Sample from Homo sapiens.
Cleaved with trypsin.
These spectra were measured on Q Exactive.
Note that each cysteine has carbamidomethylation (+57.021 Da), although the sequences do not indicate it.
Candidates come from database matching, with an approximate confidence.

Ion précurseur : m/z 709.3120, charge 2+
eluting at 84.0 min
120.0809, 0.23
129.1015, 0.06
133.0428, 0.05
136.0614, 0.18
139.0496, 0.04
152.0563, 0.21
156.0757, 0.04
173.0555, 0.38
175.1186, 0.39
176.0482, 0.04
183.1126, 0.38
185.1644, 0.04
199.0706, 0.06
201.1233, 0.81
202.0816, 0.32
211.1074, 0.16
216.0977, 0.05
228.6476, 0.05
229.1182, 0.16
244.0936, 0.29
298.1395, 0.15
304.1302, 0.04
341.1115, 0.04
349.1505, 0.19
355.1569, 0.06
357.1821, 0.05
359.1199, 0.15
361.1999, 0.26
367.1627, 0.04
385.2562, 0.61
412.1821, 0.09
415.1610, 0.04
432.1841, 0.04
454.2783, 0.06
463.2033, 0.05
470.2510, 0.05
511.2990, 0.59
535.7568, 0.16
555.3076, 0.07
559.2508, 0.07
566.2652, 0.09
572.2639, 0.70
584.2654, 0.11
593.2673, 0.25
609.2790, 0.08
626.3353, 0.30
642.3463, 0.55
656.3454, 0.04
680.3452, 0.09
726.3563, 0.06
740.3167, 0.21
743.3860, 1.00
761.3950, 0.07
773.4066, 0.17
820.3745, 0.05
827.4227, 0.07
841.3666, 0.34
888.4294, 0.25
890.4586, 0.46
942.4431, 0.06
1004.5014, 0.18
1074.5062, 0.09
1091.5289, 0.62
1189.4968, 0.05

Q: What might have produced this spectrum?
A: EVSNFTMGS(ph)PLR
P(correct): 99%

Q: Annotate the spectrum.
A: 120.0809 [immonium F] | 175.1186 [y1] | 201.1233 [a2] | 202.0816 [internal-SN] | 211.1074 [b2-H2O] | 229.1182 [b2] | 298.1395 [b3-H2O] | 349.1505 [internal-SNF] | 385.2562 [y3] | 412.1821 [b4-H2O] | 454.2783 [y4-H3PO4] | 511.2990 [y5-H3PO4] | 559.2508 [b5-H2O] | 609.2790 [y5] | 642.3463 [y6-H3PO4] | 740.3167 [y6] | 743.3860 [y7-H3PO4] | 841.3666 [y7] | 890.4586 [y8-H3PO4] | 1004.5014 [y9-H3PO4] | 1091.5289 [y10-H3PO4] | 1189.4968 [y10]

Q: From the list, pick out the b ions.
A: b2.